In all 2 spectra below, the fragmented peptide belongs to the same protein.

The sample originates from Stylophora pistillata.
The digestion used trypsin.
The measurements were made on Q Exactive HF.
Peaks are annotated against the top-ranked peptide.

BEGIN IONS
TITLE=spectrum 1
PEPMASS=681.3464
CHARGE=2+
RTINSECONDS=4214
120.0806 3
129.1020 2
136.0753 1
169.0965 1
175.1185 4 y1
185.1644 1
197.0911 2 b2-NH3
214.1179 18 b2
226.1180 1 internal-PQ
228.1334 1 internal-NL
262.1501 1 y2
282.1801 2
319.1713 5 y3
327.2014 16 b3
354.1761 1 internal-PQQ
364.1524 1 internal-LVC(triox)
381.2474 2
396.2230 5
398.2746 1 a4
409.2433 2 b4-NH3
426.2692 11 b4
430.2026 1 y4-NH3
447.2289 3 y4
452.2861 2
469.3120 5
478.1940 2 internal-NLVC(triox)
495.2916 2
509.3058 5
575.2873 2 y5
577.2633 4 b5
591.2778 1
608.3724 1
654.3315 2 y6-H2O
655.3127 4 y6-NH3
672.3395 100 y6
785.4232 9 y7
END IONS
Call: VNLVC(triox)LPQQGSR
Confidence in the match: 90%
Alternative assignments: -

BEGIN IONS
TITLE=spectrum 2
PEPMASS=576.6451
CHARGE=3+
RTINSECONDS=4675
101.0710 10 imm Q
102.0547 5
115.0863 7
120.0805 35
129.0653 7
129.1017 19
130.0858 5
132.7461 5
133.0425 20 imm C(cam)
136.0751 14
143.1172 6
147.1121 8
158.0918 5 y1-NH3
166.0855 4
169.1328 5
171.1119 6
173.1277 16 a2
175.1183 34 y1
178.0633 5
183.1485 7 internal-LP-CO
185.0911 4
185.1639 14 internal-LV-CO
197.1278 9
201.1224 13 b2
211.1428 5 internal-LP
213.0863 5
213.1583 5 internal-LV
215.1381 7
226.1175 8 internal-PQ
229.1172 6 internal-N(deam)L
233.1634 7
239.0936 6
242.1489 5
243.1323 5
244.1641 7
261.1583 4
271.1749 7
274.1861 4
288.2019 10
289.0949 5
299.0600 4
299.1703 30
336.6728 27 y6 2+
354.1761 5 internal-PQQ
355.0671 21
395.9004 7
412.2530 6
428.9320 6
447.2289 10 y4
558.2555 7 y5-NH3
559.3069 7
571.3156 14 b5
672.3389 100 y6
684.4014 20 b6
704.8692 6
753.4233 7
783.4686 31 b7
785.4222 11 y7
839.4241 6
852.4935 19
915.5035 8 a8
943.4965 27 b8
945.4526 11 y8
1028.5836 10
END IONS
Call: SLRVN(deam)LVC(cam)LPQQGSR
Confidence in the match: 98%
Alternative assignments: -

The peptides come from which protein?
Transmembrane protease serine 9 (TMPRSS9, A0A2B4SA38).

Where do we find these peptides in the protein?
SLRVNLVCLPQQGSR (461-475), VNLVCLPQQGSR (464-475).

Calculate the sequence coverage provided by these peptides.
That is 15 of 789 residues, so 2%.